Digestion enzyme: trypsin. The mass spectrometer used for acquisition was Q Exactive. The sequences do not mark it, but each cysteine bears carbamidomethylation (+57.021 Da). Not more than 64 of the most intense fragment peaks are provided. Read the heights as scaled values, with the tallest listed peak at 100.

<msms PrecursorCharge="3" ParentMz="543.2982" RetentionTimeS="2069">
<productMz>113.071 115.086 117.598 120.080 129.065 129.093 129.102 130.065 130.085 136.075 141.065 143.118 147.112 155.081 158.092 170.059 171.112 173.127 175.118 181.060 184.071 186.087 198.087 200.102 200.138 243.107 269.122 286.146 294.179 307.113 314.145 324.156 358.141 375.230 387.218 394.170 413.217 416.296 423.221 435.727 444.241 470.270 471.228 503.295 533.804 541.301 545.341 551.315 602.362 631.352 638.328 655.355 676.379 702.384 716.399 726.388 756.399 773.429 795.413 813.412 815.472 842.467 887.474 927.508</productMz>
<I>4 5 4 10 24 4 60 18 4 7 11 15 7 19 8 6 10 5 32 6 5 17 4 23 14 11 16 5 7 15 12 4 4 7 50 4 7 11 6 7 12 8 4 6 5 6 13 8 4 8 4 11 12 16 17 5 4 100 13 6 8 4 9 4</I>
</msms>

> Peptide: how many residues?
The peptide has 15 residues.

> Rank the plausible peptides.
RIAEANASLAQQSLR
ID confidence: 99%

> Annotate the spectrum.
175.12	y1 +R
375.23	y3 +SL
503.30	y4 +Q
631.35	y5 +Q
702.38	y6 +A
815.47	y7 +L
470.27	b4
541.30	b5 +A
655.36	b6 +N
726.39	b7 +A
813.41	b8 +S
158.09	y1-NH3
638.33	b6-NH3
795.41	b8-H2O

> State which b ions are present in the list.
b4, b5, b6, b7 and b8.

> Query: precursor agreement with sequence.
theoretical_mz=543.3007; error=-4.5 ppm.